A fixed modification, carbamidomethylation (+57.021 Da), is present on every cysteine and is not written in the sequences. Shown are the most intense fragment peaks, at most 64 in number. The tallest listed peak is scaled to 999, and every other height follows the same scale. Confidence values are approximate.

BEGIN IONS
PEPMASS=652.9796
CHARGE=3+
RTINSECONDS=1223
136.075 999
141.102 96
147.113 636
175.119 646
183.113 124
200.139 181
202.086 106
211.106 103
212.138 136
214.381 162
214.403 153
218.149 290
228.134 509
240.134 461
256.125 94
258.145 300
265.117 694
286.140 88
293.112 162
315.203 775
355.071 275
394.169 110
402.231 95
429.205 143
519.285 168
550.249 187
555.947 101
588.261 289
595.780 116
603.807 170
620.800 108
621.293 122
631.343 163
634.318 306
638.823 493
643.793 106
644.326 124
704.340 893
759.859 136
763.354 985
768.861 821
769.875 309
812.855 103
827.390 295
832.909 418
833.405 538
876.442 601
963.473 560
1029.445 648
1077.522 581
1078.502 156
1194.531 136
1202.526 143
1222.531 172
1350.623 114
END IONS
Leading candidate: YEKEMAAYRGGGGGGASPAK [0.90]
Monoisotopic mass: 1955.9160 Da; Mass error: +0.5 ppm; Share of listed intensity explained: 51%; Cleavages seen: 9 of 19; Protein: HMG box domain-containing protein (DPMN_112028, A0A9D4QPJ6); Location: 155-174; Measured neutral mass: 1955.917 Da
Marked peaks: 136.075 -> imm Y, 704.340 -> y16^2, 768.861 -> y17^2, 315.203 -> y3, 265.117 -> a2, 147.113 -> y1, 833.405 -> y18^2 isotope, 228.134 -> y5-H2O^2, 638.823 -> y15^2, 240.134 -> int EK-H2O, 832.909 -> y18^2, 258.145 -> int EK, 218.149 -> y2, 550.249 -> b4, 200.139 -> y2-H2O, 293.112 -> b2, 759.859 -> y17-H2O^2, 644.326 -> y8, 211.106 -> b3^2, 812.855 -> b17-H2O^2, 402.231 -> y4

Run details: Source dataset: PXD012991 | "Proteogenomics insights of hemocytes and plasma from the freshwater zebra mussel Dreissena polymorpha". Sampled organism(s): Dreissena polymorpha. The digest was prepared with trypsin. The data come from Q Exactive.